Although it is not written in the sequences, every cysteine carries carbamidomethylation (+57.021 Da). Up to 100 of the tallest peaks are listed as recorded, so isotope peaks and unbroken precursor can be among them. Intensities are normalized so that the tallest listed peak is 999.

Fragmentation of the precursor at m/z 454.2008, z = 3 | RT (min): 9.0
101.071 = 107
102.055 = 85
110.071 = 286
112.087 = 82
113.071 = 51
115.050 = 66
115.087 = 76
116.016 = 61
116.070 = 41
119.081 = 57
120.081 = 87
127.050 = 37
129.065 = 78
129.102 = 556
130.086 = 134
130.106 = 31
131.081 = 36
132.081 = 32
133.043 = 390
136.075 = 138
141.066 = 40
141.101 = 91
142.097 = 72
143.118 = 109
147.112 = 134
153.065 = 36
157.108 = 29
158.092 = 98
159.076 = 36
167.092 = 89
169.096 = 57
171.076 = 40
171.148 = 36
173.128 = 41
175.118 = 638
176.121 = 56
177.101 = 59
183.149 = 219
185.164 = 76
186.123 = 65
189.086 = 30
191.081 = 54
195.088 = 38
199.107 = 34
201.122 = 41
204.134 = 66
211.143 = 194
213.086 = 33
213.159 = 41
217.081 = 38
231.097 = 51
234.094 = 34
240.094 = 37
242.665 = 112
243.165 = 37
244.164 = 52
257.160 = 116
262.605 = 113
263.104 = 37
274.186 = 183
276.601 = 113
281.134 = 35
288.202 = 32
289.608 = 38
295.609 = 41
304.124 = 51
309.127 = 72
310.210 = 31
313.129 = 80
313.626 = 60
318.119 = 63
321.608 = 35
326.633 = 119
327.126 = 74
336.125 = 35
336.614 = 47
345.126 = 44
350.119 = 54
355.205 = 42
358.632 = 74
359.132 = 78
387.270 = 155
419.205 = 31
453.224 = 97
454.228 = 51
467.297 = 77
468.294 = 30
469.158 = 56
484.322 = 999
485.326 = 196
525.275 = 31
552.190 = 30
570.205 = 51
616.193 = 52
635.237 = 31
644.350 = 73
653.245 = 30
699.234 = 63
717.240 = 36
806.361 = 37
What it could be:
#1 GGGHCM(ox)TCPIVR | 0.99
Theoretical neutral mass: 1359.5846 Da; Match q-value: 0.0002; Precursor neutral mass: 1359.581 Da
Assigned peaks:
  484.322 y4
  175.118 y1
  133.043 Imm-C(cam)
  110.071 Imm-H
  485.326 y4 isotope
  274.186 y2
  387.270 y3
  257.160 y2-NH3
  242.665 y4^2
  158.092 y1-NH3
  112.087 Imm-R-NH3
  467.297 y4-NH3
  644.350 y5
  309.127 b4
  115.050 b2
  699.234 b7-H2O
  469.158 b5
  176.121 y1 isotope
  350.119 b7-H2O^2
  616.193 b6
  243.165 y4^2 isotope
  717.240 b7
  281.134 a4
  310.210 int. PIV
  653.245 b7-CH4SO
  157.108 y1-H2O

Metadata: Digested with trypsin. The peptide ions were fragmented by HCD; the mass spectrometer was Q Exactive HF.